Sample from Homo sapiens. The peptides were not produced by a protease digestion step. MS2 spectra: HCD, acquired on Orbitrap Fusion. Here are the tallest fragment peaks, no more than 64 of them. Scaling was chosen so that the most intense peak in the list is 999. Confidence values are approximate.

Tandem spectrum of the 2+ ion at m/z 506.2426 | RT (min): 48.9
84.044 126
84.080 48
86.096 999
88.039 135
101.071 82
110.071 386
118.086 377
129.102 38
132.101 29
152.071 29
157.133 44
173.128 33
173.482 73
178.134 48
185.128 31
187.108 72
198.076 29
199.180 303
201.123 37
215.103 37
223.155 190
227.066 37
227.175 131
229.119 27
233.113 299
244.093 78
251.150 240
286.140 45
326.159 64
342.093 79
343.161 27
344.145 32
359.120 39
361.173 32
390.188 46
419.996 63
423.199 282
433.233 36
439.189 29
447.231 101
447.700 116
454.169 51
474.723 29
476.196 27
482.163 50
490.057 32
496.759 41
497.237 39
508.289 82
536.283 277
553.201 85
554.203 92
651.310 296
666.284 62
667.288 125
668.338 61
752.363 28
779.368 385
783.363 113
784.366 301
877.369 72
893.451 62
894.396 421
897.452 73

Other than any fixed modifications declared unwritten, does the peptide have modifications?
Modifications to report: none.

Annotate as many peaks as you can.
y1+ +V 118.086
y2+ +D 233.113
y3+ +Q 361.173
y4+ +D 476.196
b2+ +HL 251.150
b4+ +GD 423.199
b5+ +I 536.283
b6+ +D 651.310
b6++ 326.159
b7+ +Q 779.368
b7++ 390.188
b8+ +D 894.396
b8++ 447.700
y2-H2O+ 215.103
y3-H2O+ 343.161
y3-NH3+ 344.145
b8-NH3+ 877.369
b8-NH3++ 439.189
a2+ 223.155
a5+ 508.289
precursor-H2O++ 497.237
internal DI-CO 201.123
internal DI 229.119
internal DQ 244.093
internal LGD 286.140
internal DQD 359.120
Imm-Q-NH3 84.044
Imm-L/I 86.096
Imm-D 88.039
Imm-Q 101.071
Imm-H 110.071

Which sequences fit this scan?
* HLGDIDQDV: secure

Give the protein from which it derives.
Fanconi anemia group I protein (FANCI, Q9NVI1), residues 1056 to 1064.

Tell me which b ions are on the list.
b2, b4, b5, b6, b7 and b8.

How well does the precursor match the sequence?
m/z calculated: 506.2407. Resulting error: +3.7 ppm.